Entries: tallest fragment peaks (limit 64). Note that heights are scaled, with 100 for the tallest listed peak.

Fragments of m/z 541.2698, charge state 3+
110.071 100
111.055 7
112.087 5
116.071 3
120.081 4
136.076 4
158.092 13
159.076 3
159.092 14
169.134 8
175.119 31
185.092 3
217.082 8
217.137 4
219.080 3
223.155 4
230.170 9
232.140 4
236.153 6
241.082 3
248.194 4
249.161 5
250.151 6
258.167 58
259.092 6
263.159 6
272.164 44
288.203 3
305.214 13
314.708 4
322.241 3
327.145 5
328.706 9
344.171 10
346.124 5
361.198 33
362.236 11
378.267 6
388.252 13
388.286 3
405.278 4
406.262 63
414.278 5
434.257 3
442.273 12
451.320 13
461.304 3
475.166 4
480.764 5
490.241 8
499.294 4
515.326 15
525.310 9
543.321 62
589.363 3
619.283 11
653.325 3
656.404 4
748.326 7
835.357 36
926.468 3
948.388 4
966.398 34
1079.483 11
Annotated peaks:
110.071 → immonium H
406.262 → b1
543.321 → b2
272.164 → b2++
835.357 → y6
966.398 → y7
361.198 → y2
175.119 → y1
515.326 → a2
159.092 → immonium W
305.214 → intact tag
158.092 → y1-NH3
619.283 → y4
1079.483 → y8
344.171 → y2-NH3
525.310 → b2-H2O
328.706 → b3++
217.082 → int. SE
490.241 → y3
748.326 → y5
378.267 → a1
263.159 → b2-H2O++
259.092 → int. EE
112.087 → immonium R-NH3
346.124 → int. SEE
656.404 → b3
475.166 → int. SEEE
948.388 → y7-H2O
241.082 → int. EE-H2O
219.080 → int. MS
Candidates:
#1 [TMTpro]-THLMSEEEWR: 0.99
Modified residues: a TMTpro tag on the N-terminus
Molecular formula: C64[13C]7H109N17[15N]2O22S
Monoisotopic mass: 1620.7891 Da
Share of listed intensity explained: 72%
Backbone bonds with an ion: 9 of 9
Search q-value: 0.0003
From protein: Cyclin-dependent kinases regulatory subunit 2 (CKS2, P33552)
Residues: 35-44
Taxon: Homo sapiens
Precursor neutral mass: 1620.788 Da
Stretches of unproven order: none

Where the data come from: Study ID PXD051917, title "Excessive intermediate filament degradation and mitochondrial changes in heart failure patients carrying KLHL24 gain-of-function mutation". The biological source of the sample is Homo sapiens. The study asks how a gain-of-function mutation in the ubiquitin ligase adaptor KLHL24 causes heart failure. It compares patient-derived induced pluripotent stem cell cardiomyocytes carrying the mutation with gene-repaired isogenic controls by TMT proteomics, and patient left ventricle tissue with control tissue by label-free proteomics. Enzyme: trypsin. The mass spectrometer used was Orbitrap Exploris 480, with HCD as the fragmentation method.